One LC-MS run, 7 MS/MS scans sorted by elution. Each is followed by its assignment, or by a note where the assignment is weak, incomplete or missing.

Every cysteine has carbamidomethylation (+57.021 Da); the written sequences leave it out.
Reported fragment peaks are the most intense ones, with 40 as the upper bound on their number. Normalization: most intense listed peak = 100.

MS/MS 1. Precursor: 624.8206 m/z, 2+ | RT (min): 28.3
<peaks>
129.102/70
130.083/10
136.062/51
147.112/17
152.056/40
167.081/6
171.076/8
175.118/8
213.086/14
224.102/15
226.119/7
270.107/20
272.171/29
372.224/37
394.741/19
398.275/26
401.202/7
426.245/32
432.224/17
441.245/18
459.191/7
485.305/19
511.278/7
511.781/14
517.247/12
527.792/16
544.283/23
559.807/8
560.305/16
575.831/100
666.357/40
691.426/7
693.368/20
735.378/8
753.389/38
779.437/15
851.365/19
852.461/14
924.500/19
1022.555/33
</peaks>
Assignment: KGLVSPQS[Phospho]PQK - 99%
Fragment annotation:
<peaks>
129.102/70 y1-H2O
130.083/10 none
136.062/51 none
147.112/17 y1
152.056/40 none
167.081/6 none
171.076/8 none
175.118/8 none
213.086/14 none
224.102/15 none
226.119/7 internal-PQ
270.107/20 none
272.171/29 none
372.224/37 y3
394.741/19 none
398.275/26 b4
401.202/7 none
426.245/32 none
432.224/17 none
441.245/18 y4-H3PO4
459.191/7 none
485.305/19 b5
511.278/7 none
511.781/14 y10-H3PO4²⁺
517.247/12 none
527.792/16 none
544.283/23 none
559.807/8 none
560.305/16 none
575.831/100 prec-H3PO4²⁺
666.357/40 y6-H3PO4
691.426/7 none
693.368/20 none
735.378/8 none
753.389/38 y7-H3PO4
779.437/15 b8-H3PO4
851.365/19 y7
852.461/14 y8-H3PO4
924.500/19 none
1022.555/33 y10-H3PO4
</peaks>

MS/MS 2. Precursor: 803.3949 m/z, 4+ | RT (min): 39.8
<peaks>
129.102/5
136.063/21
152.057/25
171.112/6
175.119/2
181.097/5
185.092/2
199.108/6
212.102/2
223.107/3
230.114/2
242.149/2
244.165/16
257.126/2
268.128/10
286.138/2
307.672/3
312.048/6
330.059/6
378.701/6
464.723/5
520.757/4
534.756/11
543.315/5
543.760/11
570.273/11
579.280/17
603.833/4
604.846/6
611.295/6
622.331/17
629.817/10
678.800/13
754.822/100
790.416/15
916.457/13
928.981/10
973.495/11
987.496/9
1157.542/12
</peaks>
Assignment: RKVDEGAGDSAAVASGGAQTLALAGS[Phospho]PAPSGHPK - 90%
Fragment annotation:
<peaks>
129.102/5 y1-H2O
136.063/21 none
152.057/25 none
171.112/6 none
175.119/2 none
181.097/5 none
185.092/2 none
199.108/6 none
212.102/2 internal-SAA-H2O
223.107/3 none
230.114/2 internal-SAA
242.149/2 internal-AAV
244.165/16 y2
257.126/2 none
268.128/10 none
286.138/2 none
307.672/3 none
312.048/6 none
330.059/6 none
378.701/6 b7²⁺
464.723/5 b9²⁺
520.757/4 none
534.756/11 b11-H2O²⁺
543.315/5 none
543.760/11 b11²⁺
570.273/11 b12-H2O²⁺
579.280/17 b12²⁺
603.833/4 none
604.846/6 none
611.295/6 none
622.331/17 y6
629.817/10 none
678.800/13 none
754.822/100 none
790.416/15 y8
916.457/13 y10-H3PO4
928.981/10 y21-H3PO4²⁺
973.495/11 none
987.496/9 y11-H3PO4
1157.542/12 b12
</peaks>

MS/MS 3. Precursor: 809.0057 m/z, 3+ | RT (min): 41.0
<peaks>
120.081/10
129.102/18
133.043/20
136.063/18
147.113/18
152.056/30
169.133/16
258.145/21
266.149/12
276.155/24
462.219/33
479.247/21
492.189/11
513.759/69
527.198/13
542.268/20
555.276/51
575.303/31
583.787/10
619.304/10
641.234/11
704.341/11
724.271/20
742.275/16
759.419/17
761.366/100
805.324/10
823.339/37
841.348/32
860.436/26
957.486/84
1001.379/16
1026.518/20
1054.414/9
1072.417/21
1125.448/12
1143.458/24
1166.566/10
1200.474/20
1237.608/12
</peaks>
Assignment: EMEHNTVCAAGTS[Phospho]PVGEIGEEK - 98%
Fragment annotation:
<peaks>
120.081/10 none
129.102/18 y1-H2O
133.043/20 C(cam) immonium
136.063/18 none
147.113/18 y1
152.056/30 none
169.133/16 none
258.145/21 y2-H2O
266.149/12 none
276.155/24 y2
462.219/33 y4
479.247/21 y9²⁺
492.189/11 b8-H2O²⁺
513.759/69 y10-H3PO4²⁺
527.198/13 none
542.268/20 none
555.276/51 none
575.303/31 y5
583.787/10 none
619.304/10 none
641.234/11 b5
704.341/11 y6
724.271/20 b6-H2O
742.275/16 b6
759.419/17 none
761.366/100 y7
805.324/10 none
823.339/37 b7-H2O
841.348/32 b7
860.436/26 y8
957.486/84 y9
1001.379/16 b8
1026.518/20 y10-H3PO4
1054.414/9 b9-H2O
1072.417/21 b9
1125.448/12 b10-H2O
1143.458/24 b10
1166.566/10 none
1200.474/20 b11
1237.608/12 none
</peaks>

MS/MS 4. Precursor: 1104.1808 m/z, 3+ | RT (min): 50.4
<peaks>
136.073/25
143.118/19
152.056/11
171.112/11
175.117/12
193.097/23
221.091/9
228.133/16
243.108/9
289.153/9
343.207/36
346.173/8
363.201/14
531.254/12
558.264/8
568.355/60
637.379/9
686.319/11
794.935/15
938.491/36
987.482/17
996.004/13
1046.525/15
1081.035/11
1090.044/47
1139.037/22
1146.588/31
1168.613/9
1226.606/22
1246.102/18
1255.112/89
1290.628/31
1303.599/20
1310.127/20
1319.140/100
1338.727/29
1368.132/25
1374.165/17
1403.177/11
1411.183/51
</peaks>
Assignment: GIGYGQGAGCLSTDTGEHLGLQFQQS[Phospho]PKPAR - 99%
Fragment annotation:
<peaks>
136.073/25 Y immonium
143.118/19 a2
152.056/11 none
171.112/11 b2
175.117/12 y1
193.097/23 internal-GY-CO
221.091/9 internal-GY
228.133/16 b3
243.108/9 internal-GQG
289.153/9 none
343.207/36 y3
346.173/8 none
363.201/14 none
531.254/12 none
558.264/8 b6-H2O
568.355/60 y5
637.379/9 y6-H3PO4
686.319/11 b8-H2O
794.935/15 y14-H3PO4²⁺
938.491/36 y17-H3PO4²⁺
987.482/17 y17²⁺
996.004/13 y18-H3PO4²⁺
1046.525/15 y19-H3PO4²⁺
1081.035/11 none
1090.044/47 y20-H3PO4²⁺
1139.037/22 y20²⁺
1146.588/31 y21-H3PO4²⁺
1168.613/9 y10-H3PO4
1226.606/22 y22-H3PO4²⁺
1246.102/18 none
1255.112/89 y23-H3PO4²⁺
1290.628/31 y24-H3PO4²⁺
1303.599/20 none
1310.127/20 none
1319.140/100 y25-H3PO4²⁺
1338.727/29 y12-H3PO4
1368.132/25 y25²⁺
1374.165/17 none
1403.177/11 none
1411.183/51 none
</peaks>

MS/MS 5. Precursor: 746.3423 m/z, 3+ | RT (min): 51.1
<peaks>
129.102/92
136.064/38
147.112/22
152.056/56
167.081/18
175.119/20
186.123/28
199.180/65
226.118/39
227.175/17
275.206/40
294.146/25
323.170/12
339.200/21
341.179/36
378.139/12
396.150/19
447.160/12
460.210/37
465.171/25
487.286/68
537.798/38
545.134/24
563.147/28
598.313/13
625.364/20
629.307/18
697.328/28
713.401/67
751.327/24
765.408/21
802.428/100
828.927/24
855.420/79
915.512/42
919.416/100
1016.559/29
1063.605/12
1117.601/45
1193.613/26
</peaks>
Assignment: [Gln->pyro-Glu]-QNS[Phospho]TSLTGKPGALPANLDDM[Oxidation]K - 55%; or [Gln->pyro-Glu]-QNST[Phospho]SLTGKPGALPANLDDM[Oxidation]K - 20%; or [Gln->pyro-Glu]-QNSTS[Phospho]LTGKPGALPANLDDM[Oxidation]K - 15%
These differ only in where the modification sits.
Fragment annotation (first sequence):
<peaks>
129.102/92 y1-H2O
136.064/38 none
147.112/22 y1
152.056/56 none
167.081/18 none
175.119/20 none
186.123/28 none
199.180/65 none
226.118/39 internal-PGA
227.175/17 none
275.206/40 none
294.146/25 y2
323.170/12 none
339.200/21 internal-PGAL
341.179/36 none
378.139/12 none
396.150/19 b4-H3PO4
447.160/12 none
460.210/37 y8²⁺
465.171/25 none
487.286/68 none
537.798/38 none
545.134/24 none
563.147/28 b5-H2O
598.313/13 none
625.364/20 none
629.307/18 y12²⁺
697.328/28 none
713.401/67 none
751.327/24 y6
765.408/21 none
802.428/100 none
828.927/24 y16²⁺
855.420/79 y8-CH4SO
915.512/42 none
919.416/100 y8
1016.559/29 none
1063.605/12 none
1117.601/45 none
1193.613/26 y12-CH4SO
</peaks>

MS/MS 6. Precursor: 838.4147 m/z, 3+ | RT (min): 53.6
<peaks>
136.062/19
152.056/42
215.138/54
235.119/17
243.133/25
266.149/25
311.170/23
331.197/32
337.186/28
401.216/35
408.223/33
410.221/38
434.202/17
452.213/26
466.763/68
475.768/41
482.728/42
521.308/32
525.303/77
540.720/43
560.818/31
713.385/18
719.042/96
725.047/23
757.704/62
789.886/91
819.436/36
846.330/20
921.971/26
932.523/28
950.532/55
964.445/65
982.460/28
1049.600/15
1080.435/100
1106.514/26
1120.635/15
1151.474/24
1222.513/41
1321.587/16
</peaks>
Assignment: ELPPAAAIGATSLVAAPHSSSSS[Phospho]PSK - 40%; or ELPPAAAIGATSLVAAPHSSS[Phospho]SSPSK - 15%; or ELPPAAAIGATSLVAAPHSSSS[Phospho]SPSK - 10%; or ELPPAAAIGATSLVAAPHS[Phospho]SSSSPSK - 10%
These differ only in where the modification sits.
Fragment annotation (first sequence):
<peaks>
136.062/19 none
152.056/42 none
215.138/54 a2
235.119/17 none
243.133/25 b2
266.149/25 internal-PPA
311.170/23 internal-PAAA
331.197/32 y3
337.186/28 internal-PPAA
401.216/35 none
408.223/33 internal-PPAAA
410.221/38 none
434.202/17 none
452.213/26 none
466.763/68 none
475.768/41 none
482.728/42 none
521.308/32 internal-PPAAAI
525.303/77 none
540.720/43 y10²⁺
560.818/31 none
713.385/18 none
719.042/96 none
725.047/23 none
757.704/62 y24³⁺
789.886/91 none
819.436/36 none
846.330/20 y8
921.971/26 none
932.523/28 none
950.532/55 none
964.445/65 none
982.460/28 y10-H3PO4
1049.600/15 none
1080.435/100 y10
1106.514/26 none
1120.635/15 none
1151.474/24 y11
1222.513/41 y12
1321.587/16 y13
</peaks>

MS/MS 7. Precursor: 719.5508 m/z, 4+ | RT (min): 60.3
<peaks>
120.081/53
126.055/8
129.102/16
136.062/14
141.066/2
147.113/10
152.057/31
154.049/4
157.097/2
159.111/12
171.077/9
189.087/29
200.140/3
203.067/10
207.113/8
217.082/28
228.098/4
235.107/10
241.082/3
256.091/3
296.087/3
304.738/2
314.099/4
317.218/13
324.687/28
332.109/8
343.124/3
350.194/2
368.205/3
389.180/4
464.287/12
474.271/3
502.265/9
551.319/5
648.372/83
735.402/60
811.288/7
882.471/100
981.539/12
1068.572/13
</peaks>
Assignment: SEDDSAKFDS[Phospho]NEEDSASVFSPSFGLK - 35%; or SEDDS[Phospho]AKFDSNEEDSASVFSPSFGLK - 30%; or SEDDSAKFDSNEEDS[Phospho]ASVFSPSFGLK - 20%
These differ only in where the modification sits.
Fragment annotation (first sequence):
<peaks>
120.081/53 F immonium
126.055/8 none
129.102/16 y1-H2O
136.062/14 none
141.066/2 none
147.113/10 y1
152.057/31 none
154.049/4 none
157.097/2 none
159.111/12 y3²⁺
171.077/9 none
189.087/29 a2
200.140/3 internal-AK
203.067/10 internal-DS
207.113/8 internal-FS-CO
217.082/28 b2
228.098/4 none
235.107/10 internal-FS
241.082/3 none
256.091/3 none
296.087/3 none
304.738/2 none
314.099/4 b3-H2O
317.218/13 y3
324.687/28 y6²⁺
332.109/8 b3
343.124/3 none
350.194/2 none
368.205/3 y7²⁺
389.180/4 internal-PSFG
464.287/12 y4
474.271/3 none
502.265/9 internal-PSFGL
551.319/5 y5
648.372/83 y6
735.402/60 y7
811.288/7 none
882.471/100 y8
981.539/12 y9
1068.572/13 y10
</peaks>

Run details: Source organism: Homo sapiens. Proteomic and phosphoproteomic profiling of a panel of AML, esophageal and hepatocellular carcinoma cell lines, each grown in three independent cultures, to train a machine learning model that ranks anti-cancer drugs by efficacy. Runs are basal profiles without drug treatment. Conditions of this sample: material: cancer cell line. Cleavage enzyme: trypsin. Acquisition instrument: Q Exactive Plus.